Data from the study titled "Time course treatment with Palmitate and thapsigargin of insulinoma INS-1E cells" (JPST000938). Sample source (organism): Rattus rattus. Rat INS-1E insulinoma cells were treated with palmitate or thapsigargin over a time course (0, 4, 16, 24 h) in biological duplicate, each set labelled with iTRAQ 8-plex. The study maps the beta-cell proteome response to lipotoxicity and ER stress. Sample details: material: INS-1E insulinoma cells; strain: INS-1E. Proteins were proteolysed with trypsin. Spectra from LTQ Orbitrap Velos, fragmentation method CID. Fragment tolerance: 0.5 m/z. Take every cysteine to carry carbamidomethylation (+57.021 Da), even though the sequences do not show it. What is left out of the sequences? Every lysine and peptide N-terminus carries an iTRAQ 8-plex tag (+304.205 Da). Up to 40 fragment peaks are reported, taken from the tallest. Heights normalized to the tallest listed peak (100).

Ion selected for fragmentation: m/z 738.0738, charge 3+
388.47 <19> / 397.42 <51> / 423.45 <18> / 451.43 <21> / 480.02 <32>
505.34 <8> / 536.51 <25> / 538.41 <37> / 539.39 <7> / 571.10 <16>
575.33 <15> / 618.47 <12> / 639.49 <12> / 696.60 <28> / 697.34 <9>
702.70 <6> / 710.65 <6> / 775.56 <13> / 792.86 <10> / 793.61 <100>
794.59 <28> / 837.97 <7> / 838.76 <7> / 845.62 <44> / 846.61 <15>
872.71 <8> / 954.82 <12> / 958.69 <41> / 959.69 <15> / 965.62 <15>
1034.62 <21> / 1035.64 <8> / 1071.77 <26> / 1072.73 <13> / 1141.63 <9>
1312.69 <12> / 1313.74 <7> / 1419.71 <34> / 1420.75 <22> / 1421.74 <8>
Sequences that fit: no confident match
Measured neutral mass: 2211.200 Da